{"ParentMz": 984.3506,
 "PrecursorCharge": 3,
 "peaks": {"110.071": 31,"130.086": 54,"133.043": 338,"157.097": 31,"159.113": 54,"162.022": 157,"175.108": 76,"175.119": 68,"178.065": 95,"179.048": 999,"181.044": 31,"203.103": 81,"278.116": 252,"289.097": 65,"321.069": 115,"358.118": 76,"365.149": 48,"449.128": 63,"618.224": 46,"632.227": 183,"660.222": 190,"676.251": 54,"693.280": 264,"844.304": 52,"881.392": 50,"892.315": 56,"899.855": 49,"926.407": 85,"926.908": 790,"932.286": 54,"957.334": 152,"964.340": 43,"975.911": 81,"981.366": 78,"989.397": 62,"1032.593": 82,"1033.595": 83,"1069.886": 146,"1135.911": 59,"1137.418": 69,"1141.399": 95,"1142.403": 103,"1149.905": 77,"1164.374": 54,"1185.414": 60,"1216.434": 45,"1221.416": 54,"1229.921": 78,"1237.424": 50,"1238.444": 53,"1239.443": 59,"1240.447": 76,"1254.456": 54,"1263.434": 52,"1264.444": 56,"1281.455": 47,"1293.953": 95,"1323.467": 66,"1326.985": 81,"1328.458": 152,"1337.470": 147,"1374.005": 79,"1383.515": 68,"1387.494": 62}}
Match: TTC(+57.02)C(+57.02)HPSC(+57.02)C(+57.02)VSSC(+57.02)C(+57.02)RPQC(+57.02)C(+57.02)QSVC(+57.02), 99%
Modified residues: carbamidomethylation on C3, carbamidomethylation on C4, carbamidomethylation on C8, carbamidomethylation on C9, carbamidomethylation on C13, carbamidomethylation on C14, carbamidomethylation on C18, carbamidomethylation on C19 and carbamidomethylation on C23
Formula: C107H175N39O41S9
Calculated mass: 2950.0294 Da
Intensity explained: 52%
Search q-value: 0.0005
From protein: Keratin-associated protein 4-4 (KRTAP4-4, Q9BYR3)
Location: 58-80
Taxon: Homo sapiens
Specificity: one end was not made by the enzyme
Fragment assignments: 179.048 (y1), 278.116 (y2), 365.149 (y3), 203.103 (b2), 660.222 (b5), 844.304 (b7), 1164.374 (b9), 1263.434 (b10), 632.227 (b10^2), 957.334 (b15^2), 1069.886 (b17^2), 1149.905 (b18^2), 1229.921 (b19^2), 1293.953 (b20^2), 1337.470 (b21^2), 1137.418 (y18-18^2), 1141.399 (b18-17^2), 1221.416 (b19-17^2), 1328.458 (b21-18^2), 175.108 (a2), 289.097 (int QC(+57.02)), 321.069 (int C(+57.02)C(+57.02)), 449.128 (int QC(+57.02)C(+57.02)), 110.071 (imm(H)), 133.043 (imm(C(cam))), 1264.444 (b10+i)

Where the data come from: Organism: Homo sapiens. Recorded for this sample: material: laser-microdissected glomeruli from FFPE kidney allograft biopsy. Protein cleavage by trypsin. MS instrument: Orbitrap Fusion Lumos.